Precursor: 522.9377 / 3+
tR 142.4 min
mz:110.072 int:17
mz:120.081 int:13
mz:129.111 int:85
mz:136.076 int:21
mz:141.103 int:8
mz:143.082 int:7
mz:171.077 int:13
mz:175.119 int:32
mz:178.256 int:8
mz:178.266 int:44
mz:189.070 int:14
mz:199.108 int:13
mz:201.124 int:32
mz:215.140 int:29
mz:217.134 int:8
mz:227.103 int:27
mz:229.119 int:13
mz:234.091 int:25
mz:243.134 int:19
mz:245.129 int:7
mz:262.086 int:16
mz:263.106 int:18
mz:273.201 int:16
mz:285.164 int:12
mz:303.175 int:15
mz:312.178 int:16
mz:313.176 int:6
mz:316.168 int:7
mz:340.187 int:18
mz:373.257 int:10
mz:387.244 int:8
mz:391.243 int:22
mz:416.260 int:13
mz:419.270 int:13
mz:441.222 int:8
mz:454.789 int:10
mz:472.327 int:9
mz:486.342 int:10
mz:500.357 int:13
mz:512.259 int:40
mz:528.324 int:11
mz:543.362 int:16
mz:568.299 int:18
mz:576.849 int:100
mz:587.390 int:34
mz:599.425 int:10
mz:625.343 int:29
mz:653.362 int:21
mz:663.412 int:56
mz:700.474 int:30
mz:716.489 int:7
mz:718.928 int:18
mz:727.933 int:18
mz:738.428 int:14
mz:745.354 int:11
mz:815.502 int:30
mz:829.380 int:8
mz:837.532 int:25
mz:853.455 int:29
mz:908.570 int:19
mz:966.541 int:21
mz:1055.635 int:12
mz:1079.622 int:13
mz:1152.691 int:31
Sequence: C(+57.02)TPEILDILAEHR (99%)
Theoretical neutral mass: 1565.7872 Da
Precursor error: +2.6 ppm
Explained intensity: 26%
Bonds covered: 10 of 12
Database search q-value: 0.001
Protein: Chitooligosaccharide deacetylase (RHE_PD00282, Q8KLG4)
Position in protein: 35-47
Taxon: Rhizobium etli
Specificity: one end was not made by the enzyme
Order not shown by the fragments: C1-T2, P3-E4
Peak assignments: 175.119 = y1, 312.178 = y2, 441.222 = y3, 512.259 = y4, 625.343 = y5, 313.176 = y5^2, 738.428 = y6, 853.455 = y7, 966.541 = y8, 1079.622 = y9, 653.362 = y11^2, 262.086 = b2, 829.380 = b7, 234.091 = a2, 340.187 = int. PEI, 568.299 = int. PEILD, 110.072 = immonium H

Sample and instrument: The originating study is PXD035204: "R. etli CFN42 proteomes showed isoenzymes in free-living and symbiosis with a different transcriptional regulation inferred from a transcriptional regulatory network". Species: Rhizobium etli CFN 42. Experimental condition: strain: CFN42; material: free-living cells; setting: free-living culture; time: 6 h growth; medium: minimal medium with ammonium chloride and succinate. The digesting enzyme was trypsin. Spectra from LTQ, fragmentation method HCD.